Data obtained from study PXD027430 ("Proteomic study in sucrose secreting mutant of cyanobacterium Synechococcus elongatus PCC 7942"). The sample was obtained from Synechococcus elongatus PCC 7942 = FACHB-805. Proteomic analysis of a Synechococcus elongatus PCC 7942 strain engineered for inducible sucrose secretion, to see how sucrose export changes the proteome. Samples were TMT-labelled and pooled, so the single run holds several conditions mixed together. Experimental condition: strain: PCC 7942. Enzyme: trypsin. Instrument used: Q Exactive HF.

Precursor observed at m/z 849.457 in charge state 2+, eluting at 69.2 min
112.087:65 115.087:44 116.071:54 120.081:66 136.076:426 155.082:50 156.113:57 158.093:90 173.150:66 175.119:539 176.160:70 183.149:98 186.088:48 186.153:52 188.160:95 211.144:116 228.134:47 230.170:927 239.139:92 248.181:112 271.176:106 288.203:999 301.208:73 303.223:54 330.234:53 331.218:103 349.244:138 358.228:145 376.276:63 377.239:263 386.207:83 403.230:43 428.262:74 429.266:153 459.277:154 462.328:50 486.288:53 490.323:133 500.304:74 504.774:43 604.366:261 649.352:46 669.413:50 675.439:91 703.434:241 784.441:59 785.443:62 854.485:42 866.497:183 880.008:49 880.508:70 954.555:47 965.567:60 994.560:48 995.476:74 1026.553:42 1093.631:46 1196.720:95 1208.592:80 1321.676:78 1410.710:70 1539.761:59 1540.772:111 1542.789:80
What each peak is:
175.119	y1
288.203	y2
403.230	y3
995.476	y8
1208.592	y10
1321.676	y11
377.239	b1
490.323	b2
604.366	b3
703.434	b4
866.497	b5
965.567	b6
1410.710	b10
158.093	y1-17
271.176	y2-17
386.207	y3-17
349.244	a1
462.328	a2
675.439	a4
228.134	internal LN
112.087	Imm-R-17
120.081	Imm-F
136.076	Imm-Y
230.170	cleaved tag
Candidates:
  (+229.16)-FLNVYVNSEDIR, probability 0.99
Modifications: a TMT 6/10/11-plex tag on the N-terminus
Monoisotopic mass: 1696.8987 Da
Species: Synechococcus elongatus
Measured neutral mass: 1696.899 Da
Order taken from the database: N7-E9